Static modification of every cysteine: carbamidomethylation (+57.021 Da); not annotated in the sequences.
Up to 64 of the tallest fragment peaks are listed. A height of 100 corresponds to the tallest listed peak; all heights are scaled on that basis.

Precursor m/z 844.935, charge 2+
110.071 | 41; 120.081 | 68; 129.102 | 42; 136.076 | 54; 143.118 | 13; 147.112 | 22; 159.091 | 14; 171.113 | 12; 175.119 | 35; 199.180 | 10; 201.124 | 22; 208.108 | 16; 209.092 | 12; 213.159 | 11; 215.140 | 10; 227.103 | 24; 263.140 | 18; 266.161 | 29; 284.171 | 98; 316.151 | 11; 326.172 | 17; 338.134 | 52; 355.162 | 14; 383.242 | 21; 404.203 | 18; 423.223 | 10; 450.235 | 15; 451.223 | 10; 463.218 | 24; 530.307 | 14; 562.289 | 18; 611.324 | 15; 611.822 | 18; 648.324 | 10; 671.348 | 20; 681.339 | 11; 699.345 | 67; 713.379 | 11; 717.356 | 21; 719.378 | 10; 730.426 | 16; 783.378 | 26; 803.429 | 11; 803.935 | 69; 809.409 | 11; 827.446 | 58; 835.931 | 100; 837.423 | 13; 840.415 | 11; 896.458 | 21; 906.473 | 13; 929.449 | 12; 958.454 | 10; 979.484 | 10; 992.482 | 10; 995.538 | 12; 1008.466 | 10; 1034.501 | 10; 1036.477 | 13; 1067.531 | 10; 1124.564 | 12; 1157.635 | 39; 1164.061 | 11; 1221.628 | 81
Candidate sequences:
1) QPELPEVIAM[+15.9949]LNYR (prob. 0.99)
Modifications: oxidation on M10
Chemical formula: C75H121N19O23S
Calculated mass: 1687.8603 Da
Matched intensity: 36%
Bonds covered: 7 of 13
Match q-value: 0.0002
Neutral mass: 1687.855 Da
Order taken from the database: Q1-E3, P5-E6, A9-M10, L11-Y13
Matched peaks: 835.931: prec-H2O(2+) | 1221.628: y10 | 136.076: imm. Y | 338.134: b3-NH3 | 1157.635: y10-CH4SO | 175.119: y1 | 783.378: y6 | 896.458: y7 | 611.822: y10(2+) isotope | 326.172: internal-PEV | 208.108: b2-H2O | 450.235: b4-H2O | 611.324: y10(2+) | 355.162: b3 | 995.538: y8 | 209.092: b2-NH3 | 1124.564: b10 | 719.378: y6-CH4SO | 451.223: b4-NH3

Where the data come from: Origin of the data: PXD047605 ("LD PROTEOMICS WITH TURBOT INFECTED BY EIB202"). The sample was obtained from Scophthalmus maximus. Sample conditions: material: liver lipid droplets; time: 48 hours post-injection; treatment: PBS injection (control). Proteins were cut into peptides with trypsin. Precursors were fragmented using HCD; instrument: Q Exactive HF.